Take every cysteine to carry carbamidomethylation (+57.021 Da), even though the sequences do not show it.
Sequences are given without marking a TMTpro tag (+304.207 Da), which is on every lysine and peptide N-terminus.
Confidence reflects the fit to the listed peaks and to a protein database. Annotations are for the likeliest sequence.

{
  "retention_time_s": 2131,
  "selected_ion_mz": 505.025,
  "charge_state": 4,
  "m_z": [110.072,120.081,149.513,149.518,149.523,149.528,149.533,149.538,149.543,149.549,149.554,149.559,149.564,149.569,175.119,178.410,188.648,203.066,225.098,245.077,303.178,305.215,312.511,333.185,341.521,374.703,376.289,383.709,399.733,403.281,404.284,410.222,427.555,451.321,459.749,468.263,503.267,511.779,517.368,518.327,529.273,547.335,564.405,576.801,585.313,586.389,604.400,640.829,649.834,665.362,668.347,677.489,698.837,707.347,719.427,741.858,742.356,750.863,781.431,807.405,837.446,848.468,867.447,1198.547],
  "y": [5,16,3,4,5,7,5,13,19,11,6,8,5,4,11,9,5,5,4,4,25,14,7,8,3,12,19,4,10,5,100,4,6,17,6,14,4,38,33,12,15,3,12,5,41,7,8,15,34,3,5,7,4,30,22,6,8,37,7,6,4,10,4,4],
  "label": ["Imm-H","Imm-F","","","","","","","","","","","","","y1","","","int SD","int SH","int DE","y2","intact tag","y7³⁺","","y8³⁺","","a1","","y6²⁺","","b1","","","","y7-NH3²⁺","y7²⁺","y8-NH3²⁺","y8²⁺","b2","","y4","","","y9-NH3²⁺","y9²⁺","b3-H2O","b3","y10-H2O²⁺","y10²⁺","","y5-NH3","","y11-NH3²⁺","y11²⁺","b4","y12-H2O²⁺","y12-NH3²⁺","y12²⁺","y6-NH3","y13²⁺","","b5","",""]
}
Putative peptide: VLSDEFSHLRPEQR
Match confidence: 99%
Runners-up: none
Elemental formula: C82[13C]7H142N24[15N]2O27
Monoisotopic mass: 2016.0713 Da
Protein match: Structural maintenance of chromosomes protein 3 (SMC3, Q9UQE7)
Residues: 48-61

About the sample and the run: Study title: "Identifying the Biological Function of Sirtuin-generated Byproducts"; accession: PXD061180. Taxonomy: Homo sapiens. Sample conditions: strain: HCT116; material: cell lysate; extract: soluble fraction after 48-58 °C heat gradient; multiplexed treatments: water control, O-acetyl-ADP-ribose, ADP-ribose, nicotinamide, NAD, AMP (1 mM each). Peptides were generated by digestion with trypsin. These are HCD spectra acquired on Orbitrap Fusion Lumos.